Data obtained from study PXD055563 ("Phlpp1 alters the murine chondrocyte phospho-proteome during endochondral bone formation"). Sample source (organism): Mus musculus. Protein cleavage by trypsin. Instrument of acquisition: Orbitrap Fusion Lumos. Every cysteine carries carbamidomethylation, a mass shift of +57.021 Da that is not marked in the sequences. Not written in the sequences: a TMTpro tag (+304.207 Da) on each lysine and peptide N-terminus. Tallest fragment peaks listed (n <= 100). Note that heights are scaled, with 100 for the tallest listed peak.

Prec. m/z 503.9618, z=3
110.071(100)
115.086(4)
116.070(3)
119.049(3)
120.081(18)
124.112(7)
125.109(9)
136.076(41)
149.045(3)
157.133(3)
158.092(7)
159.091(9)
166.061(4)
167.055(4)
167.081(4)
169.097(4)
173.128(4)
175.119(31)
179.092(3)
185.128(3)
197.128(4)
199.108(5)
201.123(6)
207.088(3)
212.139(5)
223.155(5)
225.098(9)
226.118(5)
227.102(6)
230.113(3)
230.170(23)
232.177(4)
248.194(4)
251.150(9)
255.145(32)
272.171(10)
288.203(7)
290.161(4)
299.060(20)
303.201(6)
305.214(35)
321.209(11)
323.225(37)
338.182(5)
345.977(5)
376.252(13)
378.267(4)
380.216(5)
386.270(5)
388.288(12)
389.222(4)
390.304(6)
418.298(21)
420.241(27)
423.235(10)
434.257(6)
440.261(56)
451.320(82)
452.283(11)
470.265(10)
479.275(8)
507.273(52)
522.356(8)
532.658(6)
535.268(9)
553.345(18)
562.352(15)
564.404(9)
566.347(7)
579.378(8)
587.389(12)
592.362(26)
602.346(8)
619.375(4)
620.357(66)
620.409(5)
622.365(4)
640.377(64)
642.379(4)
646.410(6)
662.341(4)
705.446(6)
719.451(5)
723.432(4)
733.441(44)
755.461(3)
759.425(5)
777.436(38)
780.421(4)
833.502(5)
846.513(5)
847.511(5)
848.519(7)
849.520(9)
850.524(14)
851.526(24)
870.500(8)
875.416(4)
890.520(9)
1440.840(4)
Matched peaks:
| m/z | ion |
|---|---|
| 110.071 | H immonium |
| 158.092 | y_1-NH3+ |
| 169.097 | internal-PA |
| 173.128 | internal-SI-CO |
| 175.119 | y_1+ |
| 201.123 | internal-SI |
| 207.088 | internal-HS-H2O |
| 223.155 | internal-IH-CO |
| 225.098 | internal-HS |
| 251.150 | internal-IH |
| 255.145 | y_2-NH3+ |
| 272.171 | y_2+ |
| 305.214 | intact tag |
| 338.182 | internal-IHS |
| 380.216 | y_7-H2O++ |
| 389.222 | y_7++ |
| 420.241 | b_1+ |
| 423.235 | y_4-NH3+ |
| 440.261 | y_4+ |
| 470.265 | b_6-H2O++ |
| 507.273 | b_2+ |
| 553.345 | y_5+ |
| 592.362 | a_3+ |
| 602.346 | b_3-H2O+ |
| 620.357 | b_3+ |
| 622.365 | y_6-H2O+ |
| 640.377 | y_6+ |
| 705.446 | a_4+ |
| 733.441 | b_4+ |
| 759.425 | y_7-H2O+ |
| 777.436 | y_7+ |
| 870.500 | b_5+ |
| 890.520 | y_8+ |
Matches:
1) DSIIHSLPAPR (firm, 99%)
Formula: C61[13C]7H113N17[15N]2O19; Precursor error: +0.0 ppm; Explained intensity: 53%; Bonds covered: 9 of 10; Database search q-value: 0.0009; Protein match: Paternally-expressed gene 3 protein (Peg3, Q3URU2)